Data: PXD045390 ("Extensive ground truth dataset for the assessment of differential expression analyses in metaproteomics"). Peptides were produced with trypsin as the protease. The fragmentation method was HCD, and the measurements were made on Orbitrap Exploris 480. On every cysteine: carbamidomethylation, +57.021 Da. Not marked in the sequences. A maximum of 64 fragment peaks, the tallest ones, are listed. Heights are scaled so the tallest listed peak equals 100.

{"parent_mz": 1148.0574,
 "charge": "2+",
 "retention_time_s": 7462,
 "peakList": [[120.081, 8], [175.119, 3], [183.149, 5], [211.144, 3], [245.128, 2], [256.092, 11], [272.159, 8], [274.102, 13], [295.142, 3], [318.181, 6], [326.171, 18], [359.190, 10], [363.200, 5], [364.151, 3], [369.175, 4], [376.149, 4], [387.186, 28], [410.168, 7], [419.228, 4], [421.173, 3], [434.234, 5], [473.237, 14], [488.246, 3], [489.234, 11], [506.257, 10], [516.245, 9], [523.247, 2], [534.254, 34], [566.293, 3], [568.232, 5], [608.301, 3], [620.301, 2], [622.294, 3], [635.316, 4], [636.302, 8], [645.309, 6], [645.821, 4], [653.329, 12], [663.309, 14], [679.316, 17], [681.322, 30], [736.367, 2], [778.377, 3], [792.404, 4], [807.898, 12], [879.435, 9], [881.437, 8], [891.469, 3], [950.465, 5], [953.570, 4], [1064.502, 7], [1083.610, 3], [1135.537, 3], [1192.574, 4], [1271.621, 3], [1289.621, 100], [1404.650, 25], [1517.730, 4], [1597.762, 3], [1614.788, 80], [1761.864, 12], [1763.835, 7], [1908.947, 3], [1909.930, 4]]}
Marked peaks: y(1) = 175.119, y(3) = 363.200, y(4) = 434.234, y(6) = 622.294, y(7) = 679.316, y(8) = 792.404, y(9) = 879.435, y(10) = 950.465, y(11) = 1064.502, y(12) = 1135.537, y(13) = 1192.574, y(14) = 1289.621, y(14)^2+ = 645.309, y(15) = 1404.650, y(16) = 1517.730, y(17) = 1614.788, y(17)^2+ = 807.898, y(18) = 1761.864, y(18)^2+ = 881.437, y(19) = 1908.947, b(3) = 274.102, b(4) = 387.186, b(5) = 534.254, b(6) = 681.322, b(7) = 778.377, b(8) = 891.469, y(14)-H2O = 1271.621, y(14)-H2O^2+ = 636.302, y(17)-NH3 = 1597.762, b(3)-H2O = 256.092, b(4)-H2O = 369.175, b(5)-H2O = 516.245, b(6)-H2O = 663.309, a(4) = 359.190, a(5) = 506.257, a(6) = 653.329, internal PI-CO = 183.149, internal PI = 211.144, internal FP = 245.128, internal TGL = 272.159, internal FF = 295.142, internal GLF = 318.181, internal PID = 326.171, internal TGLF = 419.228, internal FPID = 473.237, imm F = 120.081
Sequence: DTGLFFPIDPGANASIGGMASTR 0.99
Mods: none
Elemental formula: C100H155N27O33S
Calculated mass: 2294.1001 Da
Precursor mass error: +0.1 ppm
Explained intensity: 89%
Precursor neutral mass: 2294.100 Da
Stretches of unproven order: D1-G3, G18-M19, S21-T22